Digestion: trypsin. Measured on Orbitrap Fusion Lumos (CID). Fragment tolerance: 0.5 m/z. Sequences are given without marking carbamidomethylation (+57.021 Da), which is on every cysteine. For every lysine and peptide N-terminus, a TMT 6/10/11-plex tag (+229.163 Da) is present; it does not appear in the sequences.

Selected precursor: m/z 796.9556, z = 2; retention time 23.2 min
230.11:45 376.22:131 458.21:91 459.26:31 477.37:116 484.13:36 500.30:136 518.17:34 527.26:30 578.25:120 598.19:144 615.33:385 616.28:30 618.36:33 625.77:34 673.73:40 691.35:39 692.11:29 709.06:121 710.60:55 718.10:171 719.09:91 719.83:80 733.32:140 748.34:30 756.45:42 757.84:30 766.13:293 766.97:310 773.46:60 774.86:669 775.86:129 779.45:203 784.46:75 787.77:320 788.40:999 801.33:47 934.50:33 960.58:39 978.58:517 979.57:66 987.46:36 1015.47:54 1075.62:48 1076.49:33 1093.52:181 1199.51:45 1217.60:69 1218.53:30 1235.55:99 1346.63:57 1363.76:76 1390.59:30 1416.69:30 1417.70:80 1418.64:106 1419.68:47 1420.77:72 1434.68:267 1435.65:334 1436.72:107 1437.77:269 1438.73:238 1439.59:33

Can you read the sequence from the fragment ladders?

The precursor is at m/z 796.9556, its charge is 2+, and its neutral mass is 1591.897 Da.

Start at 19.018 (water plus a proton) and follow the y series from the C-terminus:
y1 376.22: +357.20 = K(+229.16)
y2 477.37: +101.15 = T
y3 578.25: +100.88 = T
y4 691.35: +113.10 = L/I
y? 978.58: +287.23 = a gap, perhaps M + R, or T + W
y? 1093.52: +114.94 = D
Last y ion to whole peptide (MH+): 499.38 = a gap, perhaps N + R, after taking off the terminal +229.16

b series from the N-terminal end, starting value H+ (1.007):
b2 500.30: +499.29 = a gap, perhaps N + R, after taking off the terminal +229.16
b3 615.33: +115.03 = D
b? 801.33: +186.00 = a gap, perhaps W, or A + D, or E + G, or S + V
b? 1015.47: +214.14 = a gap, perhaps D + V, or L/I + T
b? 1217.60: +202.13 = a gap, perhaps A + M, or D + S, or T + T
Difference between MH+ less water and the last b ion: 357.29 = K(+229.16)

Between the cleavages of b 801.33 and y 691.35, by the precursor mass: 101.23 = T

Partial sequence: [499.29 Da]D[186.00 Da]TLTTK. L is written for L/I.

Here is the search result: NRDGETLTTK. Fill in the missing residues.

[TMT6plex]-NR weighs 499.307, for the gap of 499.29.
GE weighs 186.064, for the gap of 186.00.
Whole peptide: calculated 1591.894 Da, measured 1591.897.

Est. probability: 99%
Peak labels: 788.40 = p-H2O++, 978.58 = y7, 615.33 = b3, 1093.52 = y8, 598.19 = b3-NH3, 500.30 = b2, 376.22 = y1, 578.25 = y3, 477.37 = y2, 784.46 = b5-NH3, 1217.60 = b9, 979.57 = y7 13C, 773.46 = a5, 1015.47 = b7, 1075.62 = y8-H2O, 801.33 = b5, 691.35 = y4, 960.58 = y7-H2O, 987.46 = a7, 616.28 = b3 13C, 1218.53 = b9 13C